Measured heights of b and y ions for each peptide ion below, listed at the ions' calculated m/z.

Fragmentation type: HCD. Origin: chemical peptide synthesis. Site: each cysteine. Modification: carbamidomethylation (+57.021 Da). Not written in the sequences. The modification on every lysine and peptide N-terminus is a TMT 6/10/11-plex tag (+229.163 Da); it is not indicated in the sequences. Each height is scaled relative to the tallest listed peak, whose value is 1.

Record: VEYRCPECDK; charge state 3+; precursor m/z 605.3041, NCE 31
- 326.170=0.04 y3 2+
- 329.239=0.18 b1
- 376.276=0.74 y1
- 389.226=0.32 b4 2+
- 439.218=0.36 y5 2+
- 458.281=0.49 b2
- 469.242=0.29 b5 2+
- 491.303=0.17 y2
- 519.233=0.14 y6 2+
- 582.289=0.45 b7 2+
- 621.345=0.10 b3
- 651.333=0.52 y3
- 662.305=0.07 b8 2+
- 678.816=1.00 y8 2+
- 719.818=0.66 b9 2+
- 743.337=0.30 y9 2+
- 777.446=0.05 b4
- 780.376=0.10 y4
- 877.429=0.59 y5
- 1037.459=0.13 y6

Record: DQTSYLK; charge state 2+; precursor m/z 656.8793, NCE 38
- 345.197=1.00 b1
- 376.276=0.92 y1
- 473.256=0.43 b2
- 489.360=0.40 y2
- 574.303=0.29 b3
- 652.423=0.26 y3
- 661.335=0.38 b4
- 739.455=0.27 y4
- 824.399=0.33 b5
- 840.503=0.20 y5
- 937.483=0.23 b6
- 968.561=0.18 y6

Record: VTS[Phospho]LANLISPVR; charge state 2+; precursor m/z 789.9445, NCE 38
- 175.119=0.60 y1
- 274.187=0.02 y2
- 329.239=1.00 b1
- 371.240=0.34 y3
- 399.745=0.01 y7 2+
- 430.286=0.36 b2
- 458.272=0.38 y4
- 571.356=0.15 y5
- 597.285=0.01 b3
- 684.440=0.15 y6
- 798.483=0.23 y7
- 869.520=0.26 y8
- 895.449=0.12 b6
- 982.604=0.28 y9
- 1008.533=0.05 b7
- 1121.617=0.04 b8
- 1149.603=0.01 y10

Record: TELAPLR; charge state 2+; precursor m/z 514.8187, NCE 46
- 175.119=0.79 y1
- 331.218=0.18 b1
- 385.256=0.22 y3
- 456.293=0.12 y4
- 460.260=1.00 b2
- 569.377=0.24 y5
- 573.345=0.95 b3
- 644.382=0.71 b4
- 698.420=0.08 y6

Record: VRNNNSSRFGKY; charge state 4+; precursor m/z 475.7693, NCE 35
- 182.081=0.43 y1
- 243.174=0.29 b2 2+
- 300.195=0.14 b3 2+
- 329.239=0.29 b1
- 386.549=0.43 b8 3+
- 414.238=0.29 b5 2+
- 450.269=0.14 y5 2+
- 457.754=0.43 b6 2+
- 493.785=0.57 y6 2+
- 501.270=0.29 b7 2+
- 537.301=1.00 y7 2+
- 539.339=0.43 y2
- 594.322=0.57 y8 2+
- 596.361=0.71 y3
- 651.344=0.29 y9 2+
- 708.365=0.14 y10 2+
- 743.429=0.29 y4

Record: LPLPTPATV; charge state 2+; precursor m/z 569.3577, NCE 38
- 118.086=0.05 y1
- 219.134=0.35 y2
- 290.171=0.02 y3
- 343.254=0.63 b1
- 387.224=0.20 y4
- 440.307=0.12 b2
- 553.391=1.00 b3
- 650.444=0.04 b4
- 751.492=0.59 b5
- 919.581=0.06 b7

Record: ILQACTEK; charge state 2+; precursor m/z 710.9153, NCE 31
- 343.254=0.79 b1
- 376.276=0.50 y1
- 456.338=0.44 b2
- 505.318=0.09 y2
- 584.397=0.45 b3
- 606.366=0.13 y3
- 655.434=0.13 b4
- 766.397=0.35 y4
- 837.434=0.43 y5
- 965.492=0.51 y6
- 1045.555=0.10 b7
- 1078.576=1.00 y7